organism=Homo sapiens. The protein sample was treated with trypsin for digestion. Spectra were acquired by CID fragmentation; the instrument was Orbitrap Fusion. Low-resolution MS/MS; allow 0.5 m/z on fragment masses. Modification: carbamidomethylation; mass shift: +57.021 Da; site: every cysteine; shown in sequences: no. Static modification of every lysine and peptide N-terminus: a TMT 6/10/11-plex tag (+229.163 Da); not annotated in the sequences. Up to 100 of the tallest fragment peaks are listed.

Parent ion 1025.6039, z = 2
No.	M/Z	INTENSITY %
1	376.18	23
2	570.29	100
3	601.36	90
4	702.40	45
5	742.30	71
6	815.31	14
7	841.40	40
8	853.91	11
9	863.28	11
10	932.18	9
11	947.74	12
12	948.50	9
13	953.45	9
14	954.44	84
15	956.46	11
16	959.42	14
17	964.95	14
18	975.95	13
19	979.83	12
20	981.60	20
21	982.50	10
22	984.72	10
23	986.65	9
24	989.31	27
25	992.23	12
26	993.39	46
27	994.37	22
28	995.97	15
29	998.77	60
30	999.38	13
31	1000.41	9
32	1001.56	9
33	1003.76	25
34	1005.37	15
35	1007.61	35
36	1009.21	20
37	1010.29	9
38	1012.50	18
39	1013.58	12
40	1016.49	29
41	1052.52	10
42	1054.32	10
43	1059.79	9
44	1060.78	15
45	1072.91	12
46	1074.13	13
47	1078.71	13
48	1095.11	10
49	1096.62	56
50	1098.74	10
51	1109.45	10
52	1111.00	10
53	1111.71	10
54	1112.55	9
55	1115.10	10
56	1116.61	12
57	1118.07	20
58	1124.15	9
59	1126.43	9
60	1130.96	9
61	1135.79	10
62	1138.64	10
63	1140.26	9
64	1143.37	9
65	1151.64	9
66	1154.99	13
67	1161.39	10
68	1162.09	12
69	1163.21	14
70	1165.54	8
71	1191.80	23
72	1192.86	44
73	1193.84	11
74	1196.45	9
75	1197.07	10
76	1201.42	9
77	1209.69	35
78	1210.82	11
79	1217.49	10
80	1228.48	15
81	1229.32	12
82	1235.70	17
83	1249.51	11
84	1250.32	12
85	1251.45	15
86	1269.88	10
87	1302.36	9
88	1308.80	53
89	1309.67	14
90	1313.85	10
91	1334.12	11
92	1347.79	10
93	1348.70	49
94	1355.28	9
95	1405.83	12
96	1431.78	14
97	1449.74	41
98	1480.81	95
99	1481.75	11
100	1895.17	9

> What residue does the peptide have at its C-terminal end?
Lysine, K.

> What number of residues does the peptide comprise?
A total of 15 residues.

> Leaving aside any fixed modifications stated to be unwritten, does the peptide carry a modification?
Modifications to report: none.

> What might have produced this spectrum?
PQDGDVIAPLITPQK [95%]

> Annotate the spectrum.
* 376.18 = y1
* 570.29 = b3
* 601.36 = y3
* 702.40 = y4
* 742.30 = b5
* 841.40 = b6
* 954.44 = b7
* 1016.49 = parent-H2O^2
* 1096.62 = y8
* 1209.69 = y9
* 1210.82 = y9+i
* 1235.70 = b10
* 1308.80 = y10
* 1309.67 = y10+i
* 1348.70 = b11
* 1405.83 = y11-H2O
* 1431.78 = b12-H2O
* 1449.74 = b12
* 1480.81 = y12
* 1481.75 = y12+i

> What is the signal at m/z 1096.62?
m/z 1096.62 corresponds to y8, i.e. the last 8 residues (APLITPQK), charge 1+.

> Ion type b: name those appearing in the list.
b3, b5, b6, b7, b10, b11 and b12.

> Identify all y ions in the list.
y1, y3, y4, y8, y9, y10 and y12.

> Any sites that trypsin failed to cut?
Missed cleavages: none.